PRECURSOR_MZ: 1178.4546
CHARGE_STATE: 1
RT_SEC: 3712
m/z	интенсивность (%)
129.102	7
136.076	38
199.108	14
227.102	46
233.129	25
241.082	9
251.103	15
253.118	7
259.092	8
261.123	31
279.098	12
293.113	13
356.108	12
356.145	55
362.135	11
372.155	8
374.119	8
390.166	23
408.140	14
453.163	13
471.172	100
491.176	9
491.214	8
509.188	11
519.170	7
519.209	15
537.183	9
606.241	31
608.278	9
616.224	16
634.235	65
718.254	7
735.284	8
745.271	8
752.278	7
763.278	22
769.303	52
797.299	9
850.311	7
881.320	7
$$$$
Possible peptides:
  YPEEDYESF: firm
Calculated monoisotopic mass: 1177.4452 Da; Precursor mass error: +1.8 ppm; Intensity explained: 69%; Bonds covered: 6 of 8; Precursor neutral mass: 1177.447 Da; Residues whose order the peaks leave open: Y1-P2, S8-F9
Peak assignments: 136.076 is immonium Y | 233.129 is a2 | 253.118 is y2 | 261.123 is b2 | 356.108 is internal-EED-H2O | 356.145 is internal-PEE | 374.119 is internal-EED | 390.166 is b3 | 408.140 is internal-EDY | 471.172 is internal-PEED | 491.214 is a4 | 519.209 is b4 | 537.183 is internal-EEDY | 606.241 is a5 | 616.224 is b5-H2O | 634.235 is b5 | 763.278 is internal-PEEDYE | 769.303 is a6 | 797.299 is b6

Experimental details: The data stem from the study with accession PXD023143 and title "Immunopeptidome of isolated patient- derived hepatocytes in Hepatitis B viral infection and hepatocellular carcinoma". Sample: Homo sapiens. Recorded for this sample: extract: HLA-I bound peptides (immunoprecipitation). Enzyme field: none; sample not digested. Spectra from Orbitrap Fusion Lumos, fragmentation method HCD.